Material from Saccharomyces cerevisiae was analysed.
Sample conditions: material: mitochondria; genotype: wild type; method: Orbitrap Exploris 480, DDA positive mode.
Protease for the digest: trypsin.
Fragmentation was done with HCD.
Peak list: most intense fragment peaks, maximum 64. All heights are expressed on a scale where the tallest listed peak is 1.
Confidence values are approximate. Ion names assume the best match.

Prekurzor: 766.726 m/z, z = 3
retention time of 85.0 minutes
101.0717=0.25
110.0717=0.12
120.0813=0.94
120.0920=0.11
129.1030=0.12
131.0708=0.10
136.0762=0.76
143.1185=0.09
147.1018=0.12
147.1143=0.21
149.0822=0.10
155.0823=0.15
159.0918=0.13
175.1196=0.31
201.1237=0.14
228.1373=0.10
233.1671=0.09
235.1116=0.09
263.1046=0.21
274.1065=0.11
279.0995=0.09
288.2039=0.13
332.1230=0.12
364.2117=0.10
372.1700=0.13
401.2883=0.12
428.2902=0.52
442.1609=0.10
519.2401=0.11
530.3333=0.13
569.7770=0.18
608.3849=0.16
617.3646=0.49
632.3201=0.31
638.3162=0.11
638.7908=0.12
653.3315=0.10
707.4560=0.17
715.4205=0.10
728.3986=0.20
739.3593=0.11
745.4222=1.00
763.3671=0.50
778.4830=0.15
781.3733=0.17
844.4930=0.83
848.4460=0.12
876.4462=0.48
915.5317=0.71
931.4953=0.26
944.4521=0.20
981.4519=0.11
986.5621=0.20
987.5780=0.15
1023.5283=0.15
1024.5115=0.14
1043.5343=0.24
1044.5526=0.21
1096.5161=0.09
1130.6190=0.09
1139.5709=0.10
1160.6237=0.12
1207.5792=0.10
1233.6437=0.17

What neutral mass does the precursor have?
Mass (neutral) 2297.156 Da, computed as (m/z − 1.00728) × 3.

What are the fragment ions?
175.1196: y1 +R | 288.2039: y2 +L | 401.2883: y3 +I | 530.3333: y4 +E | 617.3646: y5 +S | 745.4222: y6 +Q | 844.4930: y7 +V | 915.5317: y8 +A | 986.5621: y9 +A | 1160.6237: y11 +SS | 235.1116: b2 +AY | 372.1700: b3 +H | 519.2401: b4 +F | 632.3201: b5 +L | 763.3671: b6 +M | 876.4462: b7 +L | 1023.5283: b8 +F | 569.7770: b9²⁺ +D | 728.3986: y6-NH3 | 364.2117: y6-H2O²⁺ | 1207.5792: b10-H2O | 228.1373: int. VQ | 263.1046: int. FD | 101.0717: Imm-Q | 110.0717: Imm-H | 120.0813: Imm-F | 136.0762: Imm-Y

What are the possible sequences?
{"AYHFLMLFDSSAAVQSEILR": "almost certain"}

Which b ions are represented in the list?
b2, b3, b4, b5, b6, b7, b8 and b9.

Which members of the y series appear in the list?
y1, y2, y3, y4, y5, y6, y7, y8, y9 and y11.

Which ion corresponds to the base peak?
The ion y6 gives the peak at m/z 745.4222; it corresponds to the last 6 residues (QSEILR), charge 1+.

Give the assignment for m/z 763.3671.
m/z 763.3671 is identified as b6, representing the first 6 residues (AYHFLM), charge 1+.